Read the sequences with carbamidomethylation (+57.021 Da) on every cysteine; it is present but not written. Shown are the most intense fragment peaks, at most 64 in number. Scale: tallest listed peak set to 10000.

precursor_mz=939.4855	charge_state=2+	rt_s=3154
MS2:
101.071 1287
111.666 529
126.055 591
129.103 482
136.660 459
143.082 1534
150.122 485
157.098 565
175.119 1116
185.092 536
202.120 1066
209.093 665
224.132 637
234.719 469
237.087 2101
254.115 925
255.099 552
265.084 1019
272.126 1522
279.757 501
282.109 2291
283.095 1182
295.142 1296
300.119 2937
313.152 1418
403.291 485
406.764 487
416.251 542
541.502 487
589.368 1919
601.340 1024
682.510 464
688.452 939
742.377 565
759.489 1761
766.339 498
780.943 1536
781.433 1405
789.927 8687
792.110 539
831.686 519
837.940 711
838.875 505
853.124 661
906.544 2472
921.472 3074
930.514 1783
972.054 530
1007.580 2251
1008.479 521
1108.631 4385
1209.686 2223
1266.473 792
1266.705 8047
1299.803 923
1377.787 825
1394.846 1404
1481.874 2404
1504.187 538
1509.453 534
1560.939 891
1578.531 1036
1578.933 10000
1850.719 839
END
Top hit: [+42.0106]-QEPSQGTTTFAVTSILR (99%)
Modifications: acetylation on the N-terminus; Mass error: +1.8 ppm; Intensity explained: 48%; Bonds covered: 8 of 16; Taxon: Homo sapiens; Residues whose order the peaks leave open: Q1-E2, P3-Q5, F10-V12, T13-L16
Peak assignments:
| m/z | ion |
|---|---|
| 101.07 | Q immonium |
| 143.08 | a1 |
| 157.10 | int. PS-CO |
| 175.12 | y1 |
| 185.09 | int. PS |
| 272.13 | a2 |
| 282.11 | b2-H2O |
| 283.10 | b2-NH3 |
| 295.14 | int. PSQ-H2O |
| 300.12 | b2 |
| 313.15 | int. PSQ |
| 589.37 | y5 |
| 789.93 | y15²⁺ |
| 906.54 | y8 |
| 1007.58 | y9 |
| 1108.63 | y10 |
| 1209.69 | y11 |
| 1266.71 | y12 |

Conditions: Sample origin: Homo sapiens. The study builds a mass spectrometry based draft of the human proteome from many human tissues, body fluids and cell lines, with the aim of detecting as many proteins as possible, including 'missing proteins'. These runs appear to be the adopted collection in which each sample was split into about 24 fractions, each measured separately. The digestion used trypsin. Fragmented using HCD.